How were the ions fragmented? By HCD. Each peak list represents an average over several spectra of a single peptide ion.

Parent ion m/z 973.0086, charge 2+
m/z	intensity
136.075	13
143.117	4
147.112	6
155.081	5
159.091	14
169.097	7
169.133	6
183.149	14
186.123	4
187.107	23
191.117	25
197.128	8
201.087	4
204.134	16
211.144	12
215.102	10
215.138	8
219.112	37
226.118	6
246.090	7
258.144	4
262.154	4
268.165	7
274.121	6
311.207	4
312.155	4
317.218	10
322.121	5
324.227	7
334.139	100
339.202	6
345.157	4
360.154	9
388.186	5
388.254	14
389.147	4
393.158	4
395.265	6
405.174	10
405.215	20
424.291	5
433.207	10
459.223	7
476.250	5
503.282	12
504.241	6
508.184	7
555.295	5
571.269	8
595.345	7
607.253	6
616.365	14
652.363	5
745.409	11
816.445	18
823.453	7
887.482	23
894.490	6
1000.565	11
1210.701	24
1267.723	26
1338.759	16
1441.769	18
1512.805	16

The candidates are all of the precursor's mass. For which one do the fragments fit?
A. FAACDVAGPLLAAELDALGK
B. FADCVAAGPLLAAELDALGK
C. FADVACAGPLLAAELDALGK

C, i.e. FADVACAGPLLAAELDALGK. Matches (b and y ions) = 17 for A, 16 for B and 20 for C.

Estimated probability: 0.99
Fragment annotation: 147.112 [y1], 155.081 [internal GP], 183.149 [internal PL-CO], 186.123 [y2-H2O], 187.107 [y2-NH3], 191.117 [a2], 201.087 [internal AE], 204.134 [y2], 211.144 [internal PL], 215.102 [internal DV], 219.112 [b2], 226.118 [internal AGP], 246.090 [internal ACA], 268.165 [internal GPL], 274.121 [internal VAC], 317.218 [y3], 324.227 [internal PLL], 334.139 [b3], 339.202 [internal AGPL], 345.157 [internal VACA], 388.254 [y4], 389.147 [internal DVAC], 395.265 [internal PLLA], 405.215 [a4], 433.207 [b4], 476.250 [a5], 503.282 [y5], 504.241 [b5], 595.345 [internal PLLAAE], 607.253 [b6], 616.365 [y6], 745.409 [y7], 816.445 [y8], 887.482 [y9], 1000.565 [y10], 1210.701 [y12], 1267.723 [y13], 1338.759 [y14], 1441.769 [y15], 1512.805 [y16]